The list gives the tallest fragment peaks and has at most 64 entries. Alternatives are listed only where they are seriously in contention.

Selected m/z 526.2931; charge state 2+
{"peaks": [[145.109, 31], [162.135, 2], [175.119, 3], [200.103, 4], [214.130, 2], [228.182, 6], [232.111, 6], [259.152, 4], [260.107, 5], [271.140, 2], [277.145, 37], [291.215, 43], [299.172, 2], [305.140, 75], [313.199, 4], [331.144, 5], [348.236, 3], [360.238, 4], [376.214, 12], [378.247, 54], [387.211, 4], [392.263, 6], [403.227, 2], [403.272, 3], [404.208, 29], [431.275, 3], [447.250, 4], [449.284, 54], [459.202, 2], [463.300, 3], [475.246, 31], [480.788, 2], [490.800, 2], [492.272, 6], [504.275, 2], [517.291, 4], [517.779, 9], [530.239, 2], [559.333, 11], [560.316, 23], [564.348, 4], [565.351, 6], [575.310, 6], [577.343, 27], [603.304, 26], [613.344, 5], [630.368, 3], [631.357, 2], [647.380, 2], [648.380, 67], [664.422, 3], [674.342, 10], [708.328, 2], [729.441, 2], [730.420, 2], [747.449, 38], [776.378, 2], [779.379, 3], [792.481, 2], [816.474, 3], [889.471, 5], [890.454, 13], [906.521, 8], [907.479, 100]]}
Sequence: [+144.1021]-C[+57.0215]VAQASK[+144.1021]
Chance of being right: 0.99
PTMs: an iTRAQ 4-plex tag on the N-terminus, carbamidomethylation on C1 and an iTRAQ 4-plex tag on K7
Share of listed intensity explained: 72%
Bond coverage: 6 of 6
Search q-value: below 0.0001
Protein match: 26S proteasome non-ATPase regulatory subunit 11 (Psmd11, Q8BG32)
Taxon: Mus musculus
Neutral mass: 1050.572 Da
Residues whose order the peaks leave open: none
Annotated peaks: y1 +K[+144.1021] (291.215); y2 +S (378.247); y3 +A (449.284); y4 +Q (577.343); y5 +A (648.380); y6 +V (747.449); b1 +[+144.1021]-C[+57.0215] (305.140); b2 +V (404.208); b3 +A (475.246); b4 +Q (603.304); b5 +A (674.342); y2-H2O (360.238); y3-H2O (431.275); y4-H2O (559.333); y4-NH3 (560.316); y5-H2O (630.368); y5-NH3 (631.357); y6-H2O (729.441); y6-NH3 (730.420); a1 (277.145); a2 (376.214); a3 (447.250); a4 (575.310); p-H2O++ (517.291); p-NH3++ (517.779); internal AQ (200.103); internal AQA (271.140); internal VAQ (299.172); tag ion (145.109)

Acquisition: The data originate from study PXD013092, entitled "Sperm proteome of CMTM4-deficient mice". Organism(s): Mus musculus. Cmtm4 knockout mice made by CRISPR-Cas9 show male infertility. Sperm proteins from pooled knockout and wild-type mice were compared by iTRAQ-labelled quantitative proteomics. Experimental condition: material: sperm; itraq mix: Cmtm4 knockout and wild type. Cleaved with trypsin. The experiment used Q Exactive as its mass spectrometer.